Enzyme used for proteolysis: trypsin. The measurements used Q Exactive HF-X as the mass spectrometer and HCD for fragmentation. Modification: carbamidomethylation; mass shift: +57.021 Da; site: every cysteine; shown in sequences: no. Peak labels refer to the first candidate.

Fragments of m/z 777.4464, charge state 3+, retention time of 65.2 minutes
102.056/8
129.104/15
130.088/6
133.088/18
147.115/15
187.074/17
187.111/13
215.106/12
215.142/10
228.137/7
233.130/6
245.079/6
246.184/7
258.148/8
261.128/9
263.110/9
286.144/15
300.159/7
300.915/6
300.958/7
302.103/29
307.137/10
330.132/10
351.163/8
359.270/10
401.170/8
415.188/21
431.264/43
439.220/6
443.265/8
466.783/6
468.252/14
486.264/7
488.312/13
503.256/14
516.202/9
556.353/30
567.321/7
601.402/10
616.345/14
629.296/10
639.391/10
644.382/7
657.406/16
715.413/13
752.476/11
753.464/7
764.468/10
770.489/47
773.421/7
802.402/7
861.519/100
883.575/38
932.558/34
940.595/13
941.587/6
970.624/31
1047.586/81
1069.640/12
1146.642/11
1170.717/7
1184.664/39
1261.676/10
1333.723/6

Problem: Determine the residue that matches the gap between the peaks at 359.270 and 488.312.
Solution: The gap amounts to 129.042; the matching residue is glutamate (E) at residue mass 129.043.

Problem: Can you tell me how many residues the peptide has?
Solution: Residues: 21.

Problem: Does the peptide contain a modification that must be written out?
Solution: No reportable modification.

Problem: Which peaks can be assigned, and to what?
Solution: 147.12 = y1 +K; 246.18 = y2 +V; 359.27 = y3 +L; 488.31 = y4 +E; 601.40 = y5 +L; 764.47 = y6 +Y; 861.52 = y7 +P; 431.26 = y7(2+); 932.56 = y8 +A; 466.78 = y8(2+); 1047.59 = y9 +D; 1261.68 = y11 +DV; 443.27 = b4; 556.35 = b5 +L; 657.41 = b6 +T; 770.49 = b7 +I; 883.58 = b8 +L; 940.60 = b9 +G; 1069.64 = b10 +E; 1184.66 = b11 +D; 129.10 = y1-18; 130.09 = y1-17; 639.39 = b6-18; 752.48 = b7-18; 753.46 = b7-17; 187.07 = int. GE; 187.11 = int. DV-28; 215.11 = int. DV; 215.14 = int. LT; 228.14 = int. NL; 233.13 = int. PY-28; 245.08 = int. ED; 261.13 = int. PY; 286.14 = int. VDA; 300.16 = int. LGE; 302.10 = int. GED; 330.13 = int. DVD; 401.17 = int. GEDV; 415.19 = int. LGED; 503.26 = int. PYLE; 616.35 = int. PYLEL; 715.41 = int. PYLELV; 102.06 = imm. E

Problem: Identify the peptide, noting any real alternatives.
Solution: KSNLLTILGEDVDAPYLELVK
Reliability: 0.99
Next best: none

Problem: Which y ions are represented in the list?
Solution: y1, y2, y3, y4, y5, y6, y7, y8, y9 and y11.

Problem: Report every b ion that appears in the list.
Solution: b4, b5, b6, b7, b8, b9, b10 and b11.

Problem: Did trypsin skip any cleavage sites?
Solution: The peptide has 1, after K1.

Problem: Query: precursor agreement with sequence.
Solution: By calculation the m/z is 777.4333, which means an error of +16.8 ppm.